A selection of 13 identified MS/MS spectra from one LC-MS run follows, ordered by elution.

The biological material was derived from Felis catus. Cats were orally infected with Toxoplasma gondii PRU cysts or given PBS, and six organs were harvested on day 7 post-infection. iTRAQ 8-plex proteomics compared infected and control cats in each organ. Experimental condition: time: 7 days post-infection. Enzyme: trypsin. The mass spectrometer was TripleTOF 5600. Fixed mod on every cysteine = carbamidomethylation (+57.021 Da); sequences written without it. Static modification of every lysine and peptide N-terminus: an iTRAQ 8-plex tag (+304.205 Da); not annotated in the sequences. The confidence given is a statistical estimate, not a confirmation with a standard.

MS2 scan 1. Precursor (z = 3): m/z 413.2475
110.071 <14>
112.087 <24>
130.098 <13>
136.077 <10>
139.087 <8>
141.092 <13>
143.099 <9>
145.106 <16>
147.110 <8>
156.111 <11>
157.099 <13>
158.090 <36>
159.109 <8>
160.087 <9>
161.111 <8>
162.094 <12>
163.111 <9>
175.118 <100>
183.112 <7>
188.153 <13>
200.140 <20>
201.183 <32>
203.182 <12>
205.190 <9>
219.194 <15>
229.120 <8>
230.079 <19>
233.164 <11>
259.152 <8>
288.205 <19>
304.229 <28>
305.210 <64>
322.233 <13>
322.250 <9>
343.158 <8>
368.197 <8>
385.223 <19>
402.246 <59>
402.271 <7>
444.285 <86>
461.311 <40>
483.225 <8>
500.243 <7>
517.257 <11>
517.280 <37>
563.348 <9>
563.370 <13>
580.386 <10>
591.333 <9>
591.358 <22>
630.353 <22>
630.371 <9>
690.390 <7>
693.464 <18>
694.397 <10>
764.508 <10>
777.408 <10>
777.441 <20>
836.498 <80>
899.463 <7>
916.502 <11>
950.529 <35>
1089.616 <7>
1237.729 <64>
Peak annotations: y1 +R (175.12), y2 +L (288.21), y3 +N (402.25), y4 +D (517.28), y5 +I (630.35), b1 +R (461.31), b4 +FID (836.50), b5 +N (950.53), y1-17 (158.09), y3-17 (385.22), y4-17 (500.24), b2-17 (591.36), a2 (580.39), a3 (693.46), prec (1237.73), internal-IDN (343.16), imm. R-17 (112.09), tag ion (305.21)
Sequence: RFIDNLR 99%
Precursor mass error: -3.1 ppm
Backbone bonds with an ion: 6 of 6
Organism: Felis catus

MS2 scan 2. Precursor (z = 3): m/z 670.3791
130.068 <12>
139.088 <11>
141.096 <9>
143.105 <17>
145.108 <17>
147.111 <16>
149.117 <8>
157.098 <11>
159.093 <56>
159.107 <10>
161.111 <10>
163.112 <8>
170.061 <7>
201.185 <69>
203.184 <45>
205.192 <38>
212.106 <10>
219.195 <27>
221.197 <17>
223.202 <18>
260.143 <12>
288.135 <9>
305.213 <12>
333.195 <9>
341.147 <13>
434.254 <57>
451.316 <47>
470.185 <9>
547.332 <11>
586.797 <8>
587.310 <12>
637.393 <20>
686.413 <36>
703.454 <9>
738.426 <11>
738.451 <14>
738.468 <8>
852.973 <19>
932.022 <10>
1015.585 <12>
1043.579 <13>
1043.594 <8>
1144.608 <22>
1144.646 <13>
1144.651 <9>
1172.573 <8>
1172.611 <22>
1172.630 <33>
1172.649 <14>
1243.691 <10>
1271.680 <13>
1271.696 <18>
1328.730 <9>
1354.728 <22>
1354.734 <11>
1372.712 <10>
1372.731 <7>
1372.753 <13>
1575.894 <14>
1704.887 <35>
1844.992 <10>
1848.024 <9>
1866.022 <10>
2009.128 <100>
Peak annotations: y1 +K (451.32), y2 +W (637.39), y3 +T (738.45), y10 (1575.89), b1 +E (434.25), b2 +L (547.33), b3 +R (703.45), b6 +PNE (1043.58), b7 +E (1172.63), b8 +V (1271.70), b9 +T (1372.73), b3-17 (686.41), b9-18 (1354.73), a6 (1015.59), a8 (1243.69), prec (2009.13), internal-PNE (341.15), internal-PNEE (470.19), imm. W (159.09), tag ion (305.21)
Sequence: ELRPNEEVTWK 99%
Precursor mass error: -2.4 ppm
Backbone bonds with an ion: 8 of 10
Organism: Felis catus

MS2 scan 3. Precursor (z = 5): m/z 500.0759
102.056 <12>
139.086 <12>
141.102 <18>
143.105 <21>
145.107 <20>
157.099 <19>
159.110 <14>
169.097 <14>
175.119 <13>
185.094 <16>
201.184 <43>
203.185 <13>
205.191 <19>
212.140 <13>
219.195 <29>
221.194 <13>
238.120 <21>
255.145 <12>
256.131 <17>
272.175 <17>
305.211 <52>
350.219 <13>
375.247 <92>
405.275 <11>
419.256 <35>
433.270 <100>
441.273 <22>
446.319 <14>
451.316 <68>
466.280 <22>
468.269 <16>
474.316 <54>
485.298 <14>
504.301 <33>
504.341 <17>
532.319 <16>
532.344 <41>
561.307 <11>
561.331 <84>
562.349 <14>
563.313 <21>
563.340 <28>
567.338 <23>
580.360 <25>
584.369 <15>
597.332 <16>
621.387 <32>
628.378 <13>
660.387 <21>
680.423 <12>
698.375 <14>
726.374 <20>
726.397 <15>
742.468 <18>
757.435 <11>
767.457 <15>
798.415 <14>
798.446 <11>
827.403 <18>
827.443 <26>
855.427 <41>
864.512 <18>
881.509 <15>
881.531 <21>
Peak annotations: y1 +K (451.32), y2 +E (580.36), b1 +Q (433.27), b2 +A (504.30), b3 +G (561.33), y2-18 (562.35), y2-17 (563.34), b6-18 (798.45), a1 (405.28), internal-PLRTE (597.33), internal-PLRTEE (726.37), imm. E (102.06), tag ion (305.21)
Sequence: QAGPASVPLRTEEEFEK 90%
Precursor mass error: -2.0 ppm
Backbone bonds with an ion: 5 of 16
Organism: Felis catus

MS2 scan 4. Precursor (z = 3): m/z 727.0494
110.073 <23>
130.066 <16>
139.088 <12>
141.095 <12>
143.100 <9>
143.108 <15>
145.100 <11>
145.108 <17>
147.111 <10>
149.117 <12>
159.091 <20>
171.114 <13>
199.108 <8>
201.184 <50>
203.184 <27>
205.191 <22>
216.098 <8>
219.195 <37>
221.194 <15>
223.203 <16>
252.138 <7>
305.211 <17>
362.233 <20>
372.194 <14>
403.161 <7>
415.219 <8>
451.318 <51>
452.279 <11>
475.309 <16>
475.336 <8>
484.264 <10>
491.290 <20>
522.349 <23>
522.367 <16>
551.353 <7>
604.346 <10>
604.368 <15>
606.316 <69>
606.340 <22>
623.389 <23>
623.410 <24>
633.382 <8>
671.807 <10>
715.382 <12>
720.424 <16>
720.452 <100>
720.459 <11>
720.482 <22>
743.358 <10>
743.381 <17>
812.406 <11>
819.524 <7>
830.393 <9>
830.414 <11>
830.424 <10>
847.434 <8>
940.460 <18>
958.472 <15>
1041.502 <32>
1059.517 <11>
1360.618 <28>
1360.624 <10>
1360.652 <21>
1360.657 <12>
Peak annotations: y1 +K (451.32), y2 +A (522.35), y3 +T (623.41), y4 +P (720.46), y5 +V (819.52), b1 +W (491.29), b2 +D (606.32), b3 +H (743.38), b3^2 (372.19), b4 +S (830.41), b5 +Q (958.47), b6 +T (1059.52), b8 +WD (1360.62), b4-18 (812.41), b5-18 (940.46), b6-18 (1041.50), b8-18^2 (671.81), a3 (715.38), internal-TWD (403.16), imm. H (110.07), imm. W (159.09), tag ion (305.21)
Sequence: WDHSQTWDVPTAK 99%
Precursor mass error: -2.5 ppm
Backbone bonds with an ion: 11 of 12
Organism: Felis catus

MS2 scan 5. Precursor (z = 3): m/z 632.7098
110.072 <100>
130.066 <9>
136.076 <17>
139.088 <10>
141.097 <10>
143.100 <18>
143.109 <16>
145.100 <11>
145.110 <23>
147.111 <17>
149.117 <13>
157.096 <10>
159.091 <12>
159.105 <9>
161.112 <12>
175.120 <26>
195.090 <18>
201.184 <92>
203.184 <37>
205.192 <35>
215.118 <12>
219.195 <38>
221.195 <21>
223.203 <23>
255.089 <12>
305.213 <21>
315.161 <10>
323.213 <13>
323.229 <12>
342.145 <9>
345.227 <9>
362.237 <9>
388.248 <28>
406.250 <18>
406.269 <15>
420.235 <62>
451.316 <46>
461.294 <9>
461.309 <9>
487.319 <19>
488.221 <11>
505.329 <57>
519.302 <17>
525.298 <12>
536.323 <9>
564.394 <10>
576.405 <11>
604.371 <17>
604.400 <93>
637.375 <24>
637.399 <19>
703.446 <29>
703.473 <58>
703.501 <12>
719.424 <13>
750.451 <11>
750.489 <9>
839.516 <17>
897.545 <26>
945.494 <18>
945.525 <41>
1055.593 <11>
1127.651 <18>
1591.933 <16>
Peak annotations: y1 +R (175.12), y3 +IG (345.23), y6 +NFL (719.42), y8 +PE (945.53), b1 +D (420.24), b2 +V (519.30), y2-17 (215.12), b6-18^2 (637.38), tag ion (305.21)
Sequence: DVKPENFLIGR 85% / TVVVHGFTLGEK selected as M+1 10%
Precursor mass error: -0.8 ppm
Backbone bonds with an ion: 6 of 10

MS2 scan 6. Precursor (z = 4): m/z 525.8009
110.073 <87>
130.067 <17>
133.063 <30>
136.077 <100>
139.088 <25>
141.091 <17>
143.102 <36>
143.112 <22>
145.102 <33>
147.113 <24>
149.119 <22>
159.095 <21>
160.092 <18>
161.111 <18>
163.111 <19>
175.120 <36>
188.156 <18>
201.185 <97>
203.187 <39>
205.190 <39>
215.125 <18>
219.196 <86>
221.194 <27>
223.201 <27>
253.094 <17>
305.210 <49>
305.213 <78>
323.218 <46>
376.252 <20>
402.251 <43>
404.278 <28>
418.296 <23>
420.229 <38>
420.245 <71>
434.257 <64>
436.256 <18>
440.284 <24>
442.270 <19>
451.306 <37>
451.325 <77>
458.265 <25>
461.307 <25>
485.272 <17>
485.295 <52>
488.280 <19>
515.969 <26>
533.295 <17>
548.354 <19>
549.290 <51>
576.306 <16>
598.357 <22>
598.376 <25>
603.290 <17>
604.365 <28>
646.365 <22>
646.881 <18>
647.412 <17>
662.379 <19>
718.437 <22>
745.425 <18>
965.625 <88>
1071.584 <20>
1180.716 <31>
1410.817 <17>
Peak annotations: y1 +R (175.12), y4 +GIG (402.25), y5 +M(+15.99) (549.29), y6 +L (662.38), b1 +D (420.25), b3 +IK (965.63), b6^2 +PDN (646.37), y6-64 (598.38)
Sequence: DIKPDNFLM(+15.99)GIGR 99%
Precursor mass error: +4.1 ppm
Backbone bonds with an ion: 7 of 12
Organism: Felis catus

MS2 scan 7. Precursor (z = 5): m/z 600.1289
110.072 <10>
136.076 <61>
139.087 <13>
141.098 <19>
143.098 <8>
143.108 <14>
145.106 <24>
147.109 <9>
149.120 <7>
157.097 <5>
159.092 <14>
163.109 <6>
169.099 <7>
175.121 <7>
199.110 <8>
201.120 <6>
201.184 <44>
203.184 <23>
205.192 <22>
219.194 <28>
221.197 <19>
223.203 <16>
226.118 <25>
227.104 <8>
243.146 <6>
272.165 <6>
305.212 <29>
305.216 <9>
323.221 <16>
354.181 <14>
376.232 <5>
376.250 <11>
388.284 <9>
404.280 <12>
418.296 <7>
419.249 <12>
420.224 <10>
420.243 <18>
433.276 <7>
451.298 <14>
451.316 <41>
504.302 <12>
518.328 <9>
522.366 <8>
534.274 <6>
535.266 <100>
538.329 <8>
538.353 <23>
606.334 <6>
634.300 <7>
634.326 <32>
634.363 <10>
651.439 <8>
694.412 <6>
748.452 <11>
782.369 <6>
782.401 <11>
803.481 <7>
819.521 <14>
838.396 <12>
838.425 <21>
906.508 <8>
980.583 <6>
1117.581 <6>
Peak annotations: y1 +K (451.32), y2 +S (538.35), y3 +L (651.44), y5 +PA (819.52), y8^2 +EDK (748.45), b1 +D (420.24), b2 +D (535.27), b3 +V (634.33), b5 +FG (838.43), a3 (606.33), imm. Y (136.08), tag ion (305.21)
Sequence: DDVFGYPQQFEDKPALSK 99%
Precursor mass error: +0.7 ppm
Backbone bonds with an ion: 9 of 17
Organism: Felis catus

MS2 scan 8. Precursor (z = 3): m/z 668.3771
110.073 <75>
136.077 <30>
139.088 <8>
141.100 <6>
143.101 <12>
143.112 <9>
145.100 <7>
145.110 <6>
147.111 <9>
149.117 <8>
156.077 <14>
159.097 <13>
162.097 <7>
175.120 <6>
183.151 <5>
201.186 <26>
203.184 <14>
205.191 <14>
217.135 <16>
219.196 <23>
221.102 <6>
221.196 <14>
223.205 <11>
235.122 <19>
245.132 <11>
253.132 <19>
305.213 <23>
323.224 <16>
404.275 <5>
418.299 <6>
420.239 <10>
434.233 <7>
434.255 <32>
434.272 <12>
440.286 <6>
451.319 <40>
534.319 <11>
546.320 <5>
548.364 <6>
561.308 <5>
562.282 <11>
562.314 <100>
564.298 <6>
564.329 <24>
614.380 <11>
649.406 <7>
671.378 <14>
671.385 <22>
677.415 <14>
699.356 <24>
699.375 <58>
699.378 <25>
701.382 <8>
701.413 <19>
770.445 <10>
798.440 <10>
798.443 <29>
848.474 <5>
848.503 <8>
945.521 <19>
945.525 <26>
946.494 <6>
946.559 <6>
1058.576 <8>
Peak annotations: y1 +K (451.32), y2 +Y (614.38), y3 +S (701.41), y4 +F (848.47), y5 +P (945.53), b1 +E (434.26), b2 +Q (562.31), b3 +H (699.38), b4 +V (798.44), b5 +F (945.52), b6 +L (1058.58), a2 (534.32), a3 (671.38), a4 (770.45), imm. H (110.07), imm. Y (136.08), tag ion (305.21)
Sequence: EQHVFLPFSYK 99%
Precursor mass error: -2.1 ppm
Backbone bonds with an ion: 10 of 10
Organism: Felis catus

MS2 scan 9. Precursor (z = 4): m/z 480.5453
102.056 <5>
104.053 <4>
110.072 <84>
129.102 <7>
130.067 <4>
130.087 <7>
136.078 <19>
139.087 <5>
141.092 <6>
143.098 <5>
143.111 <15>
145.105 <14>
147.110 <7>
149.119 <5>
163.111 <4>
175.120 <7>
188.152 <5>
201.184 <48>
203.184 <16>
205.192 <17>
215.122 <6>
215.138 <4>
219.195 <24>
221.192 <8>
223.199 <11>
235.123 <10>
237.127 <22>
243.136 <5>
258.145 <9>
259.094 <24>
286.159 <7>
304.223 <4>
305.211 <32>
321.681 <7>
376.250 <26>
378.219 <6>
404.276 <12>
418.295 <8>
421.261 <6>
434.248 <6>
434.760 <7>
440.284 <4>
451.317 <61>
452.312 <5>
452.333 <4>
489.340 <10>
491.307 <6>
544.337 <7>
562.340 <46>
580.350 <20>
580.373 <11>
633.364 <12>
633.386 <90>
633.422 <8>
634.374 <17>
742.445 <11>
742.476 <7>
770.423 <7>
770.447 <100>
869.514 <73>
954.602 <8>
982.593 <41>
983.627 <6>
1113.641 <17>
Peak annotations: y1 +K (451.32), y2 +E (580.35), b1 +V (404.28), b2 +S (491.31), b3 +A (562.34), b4 +A (633.39), b5 +H (770.45), b6 +V (869.51), b7 +I (982.59), b8 +M (1113.64), b3-18 (544.34), a5 (742.45), a7 (954.60), imm. E (102.06), imm. M (104.05), imm. H (110.07), tag ion (305.21)
Sequence: VSAAHVIMIIEK 99%
Precursor mass error: -0.7 ppm
Backbone bonds with an ion: 10 of 11

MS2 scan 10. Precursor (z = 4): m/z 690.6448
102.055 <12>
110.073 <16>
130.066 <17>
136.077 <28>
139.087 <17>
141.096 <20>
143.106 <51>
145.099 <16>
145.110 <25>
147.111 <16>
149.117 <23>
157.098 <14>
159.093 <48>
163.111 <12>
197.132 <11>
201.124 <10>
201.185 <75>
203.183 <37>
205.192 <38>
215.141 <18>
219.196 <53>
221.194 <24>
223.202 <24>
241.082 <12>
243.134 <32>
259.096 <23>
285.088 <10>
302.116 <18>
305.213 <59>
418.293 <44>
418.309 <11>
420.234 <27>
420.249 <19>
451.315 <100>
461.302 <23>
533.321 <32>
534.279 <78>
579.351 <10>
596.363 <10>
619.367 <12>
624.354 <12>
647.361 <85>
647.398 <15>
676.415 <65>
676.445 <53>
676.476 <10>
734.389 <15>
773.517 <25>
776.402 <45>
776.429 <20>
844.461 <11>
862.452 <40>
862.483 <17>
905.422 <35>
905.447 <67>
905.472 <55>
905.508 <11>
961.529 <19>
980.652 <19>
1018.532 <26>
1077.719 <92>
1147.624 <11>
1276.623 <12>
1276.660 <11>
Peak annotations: y1 +K (451.32), y3 +PQ (676.42), b1 +D (420.23), b2 +N (534.28), b3 +L (647.36), b4 +E (776.40), b5 +E (905.45), b6 +L (1018.53), b8 +EE (1276.62), a3 (619.37), imm. E (102.06), imm. Y (136.08), tag ion (305.21)
Sequence: DNLEELEEIVYKPQK 99%
Precursor mass error: -0.7 ppm
Backbone bonds with an ion: 9 of 14
Organism: Felis catus

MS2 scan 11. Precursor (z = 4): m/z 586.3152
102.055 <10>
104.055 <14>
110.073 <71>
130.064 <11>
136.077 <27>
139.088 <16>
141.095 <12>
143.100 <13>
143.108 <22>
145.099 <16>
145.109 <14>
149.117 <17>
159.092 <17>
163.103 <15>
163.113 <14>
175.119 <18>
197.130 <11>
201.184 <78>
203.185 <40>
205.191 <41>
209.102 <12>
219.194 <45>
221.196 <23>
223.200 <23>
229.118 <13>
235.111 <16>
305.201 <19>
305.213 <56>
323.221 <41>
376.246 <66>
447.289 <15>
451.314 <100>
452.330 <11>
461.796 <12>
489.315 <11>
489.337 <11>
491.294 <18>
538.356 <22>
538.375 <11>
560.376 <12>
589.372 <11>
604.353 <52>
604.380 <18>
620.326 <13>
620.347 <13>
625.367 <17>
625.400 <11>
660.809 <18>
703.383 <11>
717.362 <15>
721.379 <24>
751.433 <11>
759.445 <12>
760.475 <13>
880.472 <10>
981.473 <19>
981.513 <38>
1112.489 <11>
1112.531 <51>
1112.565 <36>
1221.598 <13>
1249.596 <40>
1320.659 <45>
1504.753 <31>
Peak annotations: y1 +K (451.31), y2 +S (538.36), b1 +W (491.29), b2 +E (620.33), b3 +T (721.38), b5 +PY (981.51), b6 +M (1112.53), b7 +H (1249.60), b8 +A (1320.66), b8^2 (660.81), b9^2 +L (717.36), b10 +A (1504.75), b3-18 (703.38), a7 (1221.60), imm. E (102.06), imm. M (104.06), imm. H (110.07), imm. Y (136.08), imm. W (159.09), tag ion (305.21)
Sequence: WETPYMHALAAAASSK 99%
Precursor mass error: -1.4 ppm
Backbone bonds with an ion: 11 of 15
Organism: Felis catus

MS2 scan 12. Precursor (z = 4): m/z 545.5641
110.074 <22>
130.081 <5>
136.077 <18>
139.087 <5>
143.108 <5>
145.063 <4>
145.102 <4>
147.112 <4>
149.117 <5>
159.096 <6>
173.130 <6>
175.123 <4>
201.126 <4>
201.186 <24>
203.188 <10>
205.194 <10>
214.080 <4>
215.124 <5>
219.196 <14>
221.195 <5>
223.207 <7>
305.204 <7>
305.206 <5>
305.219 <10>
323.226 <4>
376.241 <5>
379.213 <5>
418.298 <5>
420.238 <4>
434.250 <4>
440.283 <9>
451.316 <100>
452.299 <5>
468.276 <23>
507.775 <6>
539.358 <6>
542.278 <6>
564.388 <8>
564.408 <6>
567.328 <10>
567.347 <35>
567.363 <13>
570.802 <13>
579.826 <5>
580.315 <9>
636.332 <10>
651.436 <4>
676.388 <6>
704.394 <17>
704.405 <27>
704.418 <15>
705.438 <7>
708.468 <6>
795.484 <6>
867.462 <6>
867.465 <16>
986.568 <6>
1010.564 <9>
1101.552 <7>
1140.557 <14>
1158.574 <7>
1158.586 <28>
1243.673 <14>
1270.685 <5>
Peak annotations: y1 +K (451.32), y2 +I (564.41), y3 +S (651.44), y4 +G (708.47), y5 +S (795.48), b1 +Y (468.28), b2 +V (567.35), b3 +H (704.41), b4 +Y (867.47), b5^2 +F (507.78), b6 +S (1101.55), b7 +G (1158.59), b8^2 +L (636.33), b6-18^2 (542.28), b7-18 (1140.56), b7-18^2 (570.80), a1 (440.28), a2 (539.36), imm. H (110.07), imm. Y (136.08)
Sequence: YVHYFSGLLSGSIK 99%
Precursor mass error: -1.2 ppm
Backbone bonds with an ion: 13 of 13
Organism: Felis catus

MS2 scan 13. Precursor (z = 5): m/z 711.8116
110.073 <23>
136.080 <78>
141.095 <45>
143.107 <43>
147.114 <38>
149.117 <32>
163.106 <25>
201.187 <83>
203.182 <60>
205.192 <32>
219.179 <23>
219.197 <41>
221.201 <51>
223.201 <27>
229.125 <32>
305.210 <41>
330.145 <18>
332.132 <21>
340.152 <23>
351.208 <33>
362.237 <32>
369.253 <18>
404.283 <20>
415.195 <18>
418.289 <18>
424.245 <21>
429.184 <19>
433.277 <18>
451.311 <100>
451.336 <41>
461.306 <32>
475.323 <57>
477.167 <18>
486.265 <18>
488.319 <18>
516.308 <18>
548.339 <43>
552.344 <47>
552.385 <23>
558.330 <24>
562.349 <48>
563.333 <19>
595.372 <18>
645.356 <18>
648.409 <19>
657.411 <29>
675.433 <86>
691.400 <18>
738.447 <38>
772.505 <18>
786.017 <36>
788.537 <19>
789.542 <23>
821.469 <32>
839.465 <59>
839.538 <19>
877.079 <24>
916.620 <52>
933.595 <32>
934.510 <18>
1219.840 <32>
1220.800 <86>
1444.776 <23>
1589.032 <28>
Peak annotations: y1 +K (451.31), y5 (839.47), b1 +G (362.24), b2 +L (475.32), b3 +S (562.35), b4 +L (675.43), b6 +LK (1220.80), b10 (1589.03), y5-18 (821.47), b4-18 (657.41), b10-18^2 (786.02), internal-PLGTYI (645.36), tag ion (305.21)
Sequence: GLSLLKPLGTYILYGSSNMVTGETK 90%
Precursor mass error: +0.5 ppm
Backbone bonds with an ion: 8 of 24
Organism: Felis catus